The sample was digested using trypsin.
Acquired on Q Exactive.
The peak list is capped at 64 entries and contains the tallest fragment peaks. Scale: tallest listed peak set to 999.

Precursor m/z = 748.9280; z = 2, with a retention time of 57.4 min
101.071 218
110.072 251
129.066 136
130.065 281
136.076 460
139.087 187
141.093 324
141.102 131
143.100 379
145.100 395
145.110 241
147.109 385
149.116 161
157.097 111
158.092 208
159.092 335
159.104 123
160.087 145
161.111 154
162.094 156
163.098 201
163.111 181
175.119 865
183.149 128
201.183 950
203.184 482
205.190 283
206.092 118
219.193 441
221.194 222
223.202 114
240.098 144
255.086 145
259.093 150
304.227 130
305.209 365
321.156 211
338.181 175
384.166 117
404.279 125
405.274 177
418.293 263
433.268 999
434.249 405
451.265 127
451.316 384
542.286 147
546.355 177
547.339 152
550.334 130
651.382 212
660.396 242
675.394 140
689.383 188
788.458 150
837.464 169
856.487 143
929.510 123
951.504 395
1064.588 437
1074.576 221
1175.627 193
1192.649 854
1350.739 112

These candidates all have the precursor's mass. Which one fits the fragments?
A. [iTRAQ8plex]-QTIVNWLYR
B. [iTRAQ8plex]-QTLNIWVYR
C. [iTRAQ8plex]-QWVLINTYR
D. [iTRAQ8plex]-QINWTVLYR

Candidate D: [iTRAQ8plex]-QINWTVLYR. Match counts for b and y ions: 5 for A, 4 for B, 4 for C and 11 for D.

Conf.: confident
Assignments: 101.071 is Q immonium; 136.076 is Y immonium; 158.092 is y1-NH3; 159.092 is W immonium; 175.119 is y1; 321.156 is y2-NH3; 338.181 is y2; 405.274 is a1; 433.268 is b1; 451.265 is y3; 546.355 is b2; 550.334 is y4; 651.382 is y5; 660.396 is b3; 837.464 is y6; 929.510 is b5-H2O; 951.504 is y7; 1064.588 is y8